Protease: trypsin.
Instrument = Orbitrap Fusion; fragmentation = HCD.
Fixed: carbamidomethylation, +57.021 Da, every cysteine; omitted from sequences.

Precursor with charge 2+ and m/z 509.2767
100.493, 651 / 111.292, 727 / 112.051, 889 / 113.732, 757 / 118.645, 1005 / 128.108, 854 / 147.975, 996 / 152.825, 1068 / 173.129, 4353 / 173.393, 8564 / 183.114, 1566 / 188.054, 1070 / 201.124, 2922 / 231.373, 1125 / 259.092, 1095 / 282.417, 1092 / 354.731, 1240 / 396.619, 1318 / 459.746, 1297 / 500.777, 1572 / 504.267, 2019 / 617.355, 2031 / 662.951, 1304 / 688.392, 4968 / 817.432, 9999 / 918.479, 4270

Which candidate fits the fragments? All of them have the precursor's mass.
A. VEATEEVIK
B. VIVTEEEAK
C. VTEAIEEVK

Option: C; peptide: VTEAIEEVK. Matched b and y ion counts: 3 for A, 2 for B and 7 for C.

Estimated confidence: 99%
Matched peaks: 504.267 (y4) | 617.355 (y5) | 688.392 (y6) | 817.432 (y7) | 918.479 (y8) | 459.746 (y8++) | 201.124 (b2) | 183.114 (b2-H2O) | 173.129 (a2) | 259.092 (int(EE))